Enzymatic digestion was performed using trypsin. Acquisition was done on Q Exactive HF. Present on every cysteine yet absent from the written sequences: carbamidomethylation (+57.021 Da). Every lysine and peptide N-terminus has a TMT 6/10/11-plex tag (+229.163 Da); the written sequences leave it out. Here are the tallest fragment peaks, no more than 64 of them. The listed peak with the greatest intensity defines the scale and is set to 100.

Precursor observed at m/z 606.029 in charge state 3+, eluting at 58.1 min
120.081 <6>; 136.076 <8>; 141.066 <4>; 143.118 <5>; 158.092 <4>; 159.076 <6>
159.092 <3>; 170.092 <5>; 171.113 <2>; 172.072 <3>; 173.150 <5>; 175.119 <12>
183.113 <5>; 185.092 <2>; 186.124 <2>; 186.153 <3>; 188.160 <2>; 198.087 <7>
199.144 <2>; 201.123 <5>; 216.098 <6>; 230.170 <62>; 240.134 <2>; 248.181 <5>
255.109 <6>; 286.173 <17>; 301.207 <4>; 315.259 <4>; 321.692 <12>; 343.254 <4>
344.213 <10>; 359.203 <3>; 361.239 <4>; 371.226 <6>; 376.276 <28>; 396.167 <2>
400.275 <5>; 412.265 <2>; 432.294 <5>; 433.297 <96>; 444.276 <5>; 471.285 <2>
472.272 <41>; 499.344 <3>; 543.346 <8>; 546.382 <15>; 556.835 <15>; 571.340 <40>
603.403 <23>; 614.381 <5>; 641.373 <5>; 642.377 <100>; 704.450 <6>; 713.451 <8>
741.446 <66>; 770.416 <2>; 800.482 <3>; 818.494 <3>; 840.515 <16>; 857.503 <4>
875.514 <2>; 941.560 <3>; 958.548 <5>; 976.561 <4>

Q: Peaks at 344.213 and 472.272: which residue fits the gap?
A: The spacing of 128.059 matches glutamine (Q), whose residue mass is 128.059.

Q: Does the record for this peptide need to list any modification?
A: No.

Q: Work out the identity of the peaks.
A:
376.28 y1 +K
433.30 y2 +G
546.38 y3 +I
603.40 y4 +G
704.45 y5 +T
818.49 y7 +GG
875.51 y8 +G
976.56 y9 +T
344.21 b1 +N
472.27 b2 +Q
571.34 b3 +V
642.38 b4 +A
741.45 b5 +V
840.52 b6 +V
941.56 b7 +T
800.48 y7-H2O
857.50 y8-H2O
958.55 y9-H2O
444.28 a2
543.35 a3
614.38 a4
713.45 a5
141.07 internal TG-H2O
143.12 internal VA-CO
159.08 internal TG
171.11 internal VA
172.07 internal GGG
183.11 internal VT-H2O
198.09 internal TGG-H2O
199.14 internal VV
201.12 internal VT
216.10 internal TGG
371.23 internal AVVT
230.17 intact tag

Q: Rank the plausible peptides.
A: NQVAVVTGGGTGIGK
Conf.: 99%
Alternatives: none found

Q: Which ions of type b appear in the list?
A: b1, b2, b3, b4, b5, b6 and b7.

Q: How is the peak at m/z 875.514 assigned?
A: m/z 875.514 is y8: the last 8 residues (GGGTGIGK), charge 1+.